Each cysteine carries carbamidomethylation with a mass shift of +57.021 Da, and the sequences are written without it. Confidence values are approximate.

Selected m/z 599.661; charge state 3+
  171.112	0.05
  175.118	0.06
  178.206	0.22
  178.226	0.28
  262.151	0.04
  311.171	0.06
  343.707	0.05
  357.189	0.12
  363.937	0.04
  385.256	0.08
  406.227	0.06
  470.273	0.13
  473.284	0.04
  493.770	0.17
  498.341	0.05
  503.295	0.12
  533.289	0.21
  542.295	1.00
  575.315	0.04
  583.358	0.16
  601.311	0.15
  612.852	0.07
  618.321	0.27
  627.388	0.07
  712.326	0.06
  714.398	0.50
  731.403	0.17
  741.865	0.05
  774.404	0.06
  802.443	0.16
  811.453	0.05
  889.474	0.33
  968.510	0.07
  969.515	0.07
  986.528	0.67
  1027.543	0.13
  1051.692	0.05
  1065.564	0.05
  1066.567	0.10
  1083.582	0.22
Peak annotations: y1 (175.118); y2 (262.151); y4 (503.295); y5 (618.321); y6 (731.403); y7 (802.443); y8 (889.474); y9 (986.528); y9 2+ (493.770); y10 (1083.582); y10 2+ (542.295); b3 (357.189); b4 (470.273); b5 (583.358); b6 (714.398); b7 (811.453); b7 2+ (406.227); b10 (1066.567); y9-H2O (968.510); y10-H2O (1065.564); y10-H2O 2+ (533.289); y9-H2O iso1 (969.515)
Potential peptides: {"GGK[+114.0429]IIMPPSALDQLSR": "99%"}
Formula: C77H133N23O24S
Calculated monoisotopic mass: 1795.9615 Da
Explained intensity: 75%
Source protein: Ubiquitin recognition factor in ER-associated degradation protein 1 (UFD1, Q92890)
Taxon: Homo sapiens
Precursor neutral mass: 1795.961 Da
Residues the ladder does not order: G1-K3, Q13-L14

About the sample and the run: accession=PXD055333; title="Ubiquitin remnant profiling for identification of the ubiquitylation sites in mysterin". Taxonomy: Homo sapiens. The study maps ubiquitylation sites in the ubiquitin ligase mysterin by ubiquitin remnant (K-ε-GG) profiling. HEK293T cells transiently expressed FLAG-tagged wild-type mysterin or its RING finger, RZ finger, ATPase, or combined mutants, or an empty mock control, each in duplicate. Experimental condition: strain: HEK293T; material: cells; extract: K-ε-GG ubiquitin remnant peptide enrichment. Cleavage enzyme: trypsin. MS instrument: Orbitrap Fusion Lumos | fragmentation: HCD.